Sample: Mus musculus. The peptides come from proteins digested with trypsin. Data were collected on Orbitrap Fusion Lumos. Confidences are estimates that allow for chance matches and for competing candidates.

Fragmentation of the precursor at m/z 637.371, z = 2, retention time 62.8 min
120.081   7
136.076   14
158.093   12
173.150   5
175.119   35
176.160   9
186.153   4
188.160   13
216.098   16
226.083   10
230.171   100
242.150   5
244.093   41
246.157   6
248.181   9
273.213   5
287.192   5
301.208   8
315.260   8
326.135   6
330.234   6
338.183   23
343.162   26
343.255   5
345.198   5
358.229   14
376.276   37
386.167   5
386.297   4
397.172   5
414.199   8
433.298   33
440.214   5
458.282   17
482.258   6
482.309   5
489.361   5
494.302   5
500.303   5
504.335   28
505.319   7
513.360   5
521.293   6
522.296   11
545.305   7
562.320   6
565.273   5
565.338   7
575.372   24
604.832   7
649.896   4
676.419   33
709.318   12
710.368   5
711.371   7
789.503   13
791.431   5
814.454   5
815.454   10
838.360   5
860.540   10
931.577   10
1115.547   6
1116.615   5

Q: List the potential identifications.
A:
1. NEVAALTAAGK(tmt) (confidence 0.99)

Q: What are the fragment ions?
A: a2 at 216.098 | b2-H2O at 226.083 | cleaved tag at 230.171 | int. VAA at 242.150 | b2 at 244.093 | b3-NH3 at 326.135 | b3 at 343.162 | y1 at 376.276 | b4-NH3 at 397.172 | b4 at 414.199 | y2 at 433.298 | y3 at 504.335 | y4 at 575.372 | y5 at 676.419 | y6 at 789.503 | y7 at 860.540 | y8 at 931.577